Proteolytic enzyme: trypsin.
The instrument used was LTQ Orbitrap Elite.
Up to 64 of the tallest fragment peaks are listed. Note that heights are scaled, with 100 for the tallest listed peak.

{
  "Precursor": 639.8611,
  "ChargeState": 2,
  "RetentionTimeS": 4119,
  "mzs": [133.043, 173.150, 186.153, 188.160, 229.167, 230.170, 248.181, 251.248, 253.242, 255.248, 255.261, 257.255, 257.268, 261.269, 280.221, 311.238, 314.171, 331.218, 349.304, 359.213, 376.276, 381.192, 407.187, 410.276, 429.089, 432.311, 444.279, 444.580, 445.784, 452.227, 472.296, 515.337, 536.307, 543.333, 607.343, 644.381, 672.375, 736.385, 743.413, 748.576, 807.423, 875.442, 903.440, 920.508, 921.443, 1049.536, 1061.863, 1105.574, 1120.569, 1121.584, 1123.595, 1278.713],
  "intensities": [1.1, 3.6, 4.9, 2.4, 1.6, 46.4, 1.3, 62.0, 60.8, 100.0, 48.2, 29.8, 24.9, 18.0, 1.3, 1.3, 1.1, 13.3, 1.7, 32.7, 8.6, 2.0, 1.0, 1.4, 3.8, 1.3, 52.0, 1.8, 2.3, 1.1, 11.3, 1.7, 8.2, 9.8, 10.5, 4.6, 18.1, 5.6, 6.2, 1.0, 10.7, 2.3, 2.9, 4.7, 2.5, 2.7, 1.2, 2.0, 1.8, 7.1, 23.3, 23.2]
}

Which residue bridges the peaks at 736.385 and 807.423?
The distance between the peaks is 71.038, which fits the residue mass of alanine (A), 71.037.

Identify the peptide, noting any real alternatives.
[TMT6plex]-EIAEAC[Carbamidomethyl]K[TMT6plex]
Confidence in the match: 99%
Next best: n/a

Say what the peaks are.
376.28 y1
536.31 y2
607.34 y3
736.39 y4
807.42 y5
920.51 y6
359.21 b1
472.30 b2
543.33 b3
672.38 b4
743.41 b5
903.44 b6
331.22 a1
515.34 a3
644.38 a4
1278.71 prec
314.17 int IAE
133.04 C(cam) immonium
230.17 whole tag